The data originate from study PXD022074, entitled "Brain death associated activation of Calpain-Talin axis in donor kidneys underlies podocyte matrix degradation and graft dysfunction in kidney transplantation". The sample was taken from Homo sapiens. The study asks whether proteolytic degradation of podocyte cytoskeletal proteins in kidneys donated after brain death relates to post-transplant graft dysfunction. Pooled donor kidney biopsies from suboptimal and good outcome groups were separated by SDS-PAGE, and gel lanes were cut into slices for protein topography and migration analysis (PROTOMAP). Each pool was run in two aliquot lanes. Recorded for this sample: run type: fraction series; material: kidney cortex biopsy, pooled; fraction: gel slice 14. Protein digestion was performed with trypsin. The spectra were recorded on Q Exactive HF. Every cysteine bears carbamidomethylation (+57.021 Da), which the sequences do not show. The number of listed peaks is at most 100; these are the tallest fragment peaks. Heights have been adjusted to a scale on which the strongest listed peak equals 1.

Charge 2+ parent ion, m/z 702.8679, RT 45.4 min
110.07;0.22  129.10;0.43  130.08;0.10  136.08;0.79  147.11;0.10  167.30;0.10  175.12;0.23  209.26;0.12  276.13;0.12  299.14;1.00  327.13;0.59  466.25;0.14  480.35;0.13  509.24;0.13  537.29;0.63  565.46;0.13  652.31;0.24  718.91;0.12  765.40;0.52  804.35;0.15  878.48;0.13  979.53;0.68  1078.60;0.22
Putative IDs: {"YYVTIIDAPGHR": "very strong, 99%"}
Elemental formula: C65H97N17O18
Cleavages seen: 8 of 11
Neutral mass: 1403.721 Da
Stretches of unproven order: P9-H11
Ion assignments: 110.07 [imm(H)]; 136.08 [imm(Y)]; 175.12 [y1]; 299.14 [a2]; 327.13 [b2]; 466.25 [y4]; 509.24 [b4-H2O]; 537.29 [y5]; 652.31 [y6]; 765.40 [y7]; 878.48 [y8]; 979.53 [y9]; 1078.60 [y10]